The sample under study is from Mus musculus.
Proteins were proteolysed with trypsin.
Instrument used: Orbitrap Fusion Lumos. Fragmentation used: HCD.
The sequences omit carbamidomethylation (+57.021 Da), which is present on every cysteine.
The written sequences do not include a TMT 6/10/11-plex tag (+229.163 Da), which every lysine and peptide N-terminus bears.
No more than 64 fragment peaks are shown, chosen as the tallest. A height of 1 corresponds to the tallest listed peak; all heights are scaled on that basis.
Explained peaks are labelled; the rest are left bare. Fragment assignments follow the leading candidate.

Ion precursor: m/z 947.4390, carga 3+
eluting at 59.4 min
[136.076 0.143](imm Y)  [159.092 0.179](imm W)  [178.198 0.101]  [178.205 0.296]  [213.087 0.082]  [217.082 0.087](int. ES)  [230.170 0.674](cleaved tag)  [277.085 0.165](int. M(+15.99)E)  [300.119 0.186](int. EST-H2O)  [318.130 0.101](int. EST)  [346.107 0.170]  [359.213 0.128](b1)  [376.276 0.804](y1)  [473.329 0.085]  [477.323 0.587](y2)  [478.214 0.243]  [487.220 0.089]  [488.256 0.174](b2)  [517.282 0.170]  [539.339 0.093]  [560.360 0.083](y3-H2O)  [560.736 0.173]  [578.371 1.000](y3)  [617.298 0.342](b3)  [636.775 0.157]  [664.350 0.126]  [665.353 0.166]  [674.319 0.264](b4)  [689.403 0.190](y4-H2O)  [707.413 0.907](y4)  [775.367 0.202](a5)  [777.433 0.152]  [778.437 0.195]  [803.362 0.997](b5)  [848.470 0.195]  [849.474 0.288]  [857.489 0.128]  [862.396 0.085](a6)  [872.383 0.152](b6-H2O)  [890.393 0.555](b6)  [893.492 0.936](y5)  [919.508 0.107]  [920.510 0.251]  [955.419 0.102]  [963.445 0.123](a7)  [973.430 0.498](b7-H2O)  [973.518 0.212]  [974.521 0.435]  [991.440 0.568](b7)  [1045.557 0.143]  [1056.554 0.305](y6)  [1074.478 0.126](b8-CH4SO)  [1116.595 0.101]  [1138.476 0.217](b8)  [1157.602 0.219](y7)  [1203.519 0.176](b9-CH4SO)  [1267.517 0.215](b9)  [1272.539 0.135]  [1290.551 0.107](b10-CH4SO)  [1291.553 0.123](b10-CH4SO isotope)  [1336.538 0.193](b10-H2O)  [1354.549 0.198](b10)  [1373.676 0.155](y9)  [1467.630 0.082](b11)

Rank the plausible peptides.
  EEEGESTM(+15.99)ESLSETYWETTK, 0.99
Further peaks fit a co-eluting peptide: GTEFLAAPSSYYK/2 at m/z 946.51, with b3 at 517.282 | y2 at 539.339 | b4 at 664.350 | b5 at 777.433 | b6 at 848.470 | b7 at 919.508 | y6 at 973.518